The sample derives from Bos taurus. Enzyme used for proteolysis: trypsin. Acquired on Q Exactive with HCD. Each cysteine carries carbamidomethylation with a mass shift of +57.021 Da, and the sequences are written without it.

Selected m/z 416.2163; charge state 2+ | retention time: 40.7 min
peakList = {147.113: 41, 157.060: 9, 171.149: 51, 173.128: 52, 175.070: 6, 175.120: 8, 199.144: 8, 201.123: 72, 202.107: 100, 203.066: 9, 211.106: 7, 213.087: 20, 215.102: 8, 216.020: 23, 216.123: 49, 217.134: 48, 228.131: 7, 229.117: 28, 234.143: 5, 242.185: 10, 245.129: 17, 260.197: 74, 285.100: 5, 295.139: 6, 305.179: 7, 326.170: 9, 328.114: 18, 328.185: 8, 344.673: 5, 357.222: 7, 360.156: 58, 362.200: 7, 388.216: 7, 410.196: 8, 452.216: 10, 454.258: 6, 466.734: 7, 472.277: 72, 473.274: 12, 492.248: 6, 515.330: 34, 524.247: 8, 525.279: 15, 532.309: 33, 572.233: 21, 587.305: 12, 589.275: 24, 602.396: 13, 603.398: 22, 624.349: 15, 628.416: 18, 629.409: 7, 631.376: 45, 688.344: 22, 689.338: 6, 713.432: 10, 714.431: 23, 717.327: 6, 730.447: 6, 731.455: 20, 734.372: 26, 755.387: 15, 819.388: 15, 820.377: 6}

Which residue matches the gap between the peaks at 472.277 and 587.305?
Peak-to-peak difference 115.028; matches aspartate (D), residue mass 115.027.

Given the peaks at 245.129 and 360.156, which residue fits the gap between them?
Here the gap is 115.027, a match for aspartate (D) with its residue mass of 115.027.

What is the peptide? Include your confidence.
1. PFDPDLK | fairly confident

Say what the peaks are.
y1 at 147.113; a2 at 217.134; y4-NH3^2 at 228.131; y2-H2O at 242.185; b2 at 245.129; y2 at 260.197; internal PDL at 326.170; internal DPD at 328.114; b3 at 360.156; y4 at 472.277; b5 at 572.233; y5 at 587.305; y6 at 734.372

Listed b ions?
b2, b3 and b5.

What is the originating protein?
Alpha-2-antiplasmin (SERPINF2, P28800), residues 470 to 476.